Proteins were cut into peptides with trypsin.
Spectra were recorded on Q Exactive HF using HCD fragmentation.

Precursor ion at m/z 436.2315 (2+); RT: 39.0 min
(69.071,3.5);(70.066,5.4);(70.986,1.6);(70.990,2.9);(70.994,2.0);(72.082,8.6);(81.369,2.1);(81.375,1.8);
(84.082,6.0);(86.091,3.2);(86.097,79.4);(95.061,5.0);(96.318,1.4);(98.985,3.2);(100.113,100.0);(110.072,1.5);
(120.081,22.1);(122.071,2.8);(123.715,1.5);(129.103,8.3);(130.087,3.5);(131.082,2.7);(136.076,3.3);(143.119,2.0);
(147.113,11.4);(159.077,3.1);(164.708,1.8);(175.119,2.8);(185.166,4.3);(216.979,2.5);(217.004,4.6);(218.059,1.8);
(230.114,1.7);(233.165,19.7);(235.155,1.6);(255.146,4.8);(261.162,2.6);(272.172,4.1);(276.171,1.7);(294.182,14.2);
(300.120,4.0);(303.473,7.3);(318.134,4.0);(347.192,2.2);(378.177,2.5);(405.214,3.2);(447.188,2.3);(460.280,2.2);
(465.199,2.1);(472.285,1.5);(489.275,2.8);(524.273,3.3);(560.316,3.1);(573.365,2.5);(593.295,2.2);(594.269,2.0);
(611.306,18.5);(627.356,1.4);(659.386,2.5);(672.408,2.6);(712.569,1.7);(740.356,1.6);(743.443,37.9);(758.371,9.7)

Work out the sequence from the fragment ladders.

Converting the precursor at m/z 436.2315 (2+) to neutral mass gives 870.448 Da.

Starting from water plus a proton (19.018), the y series reads from the C-terminus:
y1 147.113: +128.095 = K
y2 294.182: +147.069 = F
y4 524.273: +230.091 = a gap consistent with E + T, or M + V
y5 611.306: +87.033 = S
y6 758.371: +147.065 = F
MH+ exceeds the last y ion by 113.08, corresponding to L/I

These singly charged ions give only part of the sequence: LFS{230.091}FK. Mass does not tell L from I, so L stands for either.

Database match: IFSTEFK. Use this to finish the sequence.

TE accounts for the 230.091 gap (calc. 230.090).
Whole peptide: calculated 870.449 Da, measured 870.448.

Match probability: 0.99
Annotation:
* 147.113 = y1
* 294.182 = y2
* 524.273 = y4
* 611.306 = y5
* 758.371 = y6
* 261.162 = b2
* 129.103 = y1-H2O
* 130.087 = y1-NH3
* 276.171 = y2-H2O
* 405.214 = y3-H2O
* 593.295 = y5-H2O
* 233.165 = a2
* 465.199 = internal-FSTE
* 84.082 = immonium K-NH3
* 86.097 = immonium L/I
* 120.081 = immonium F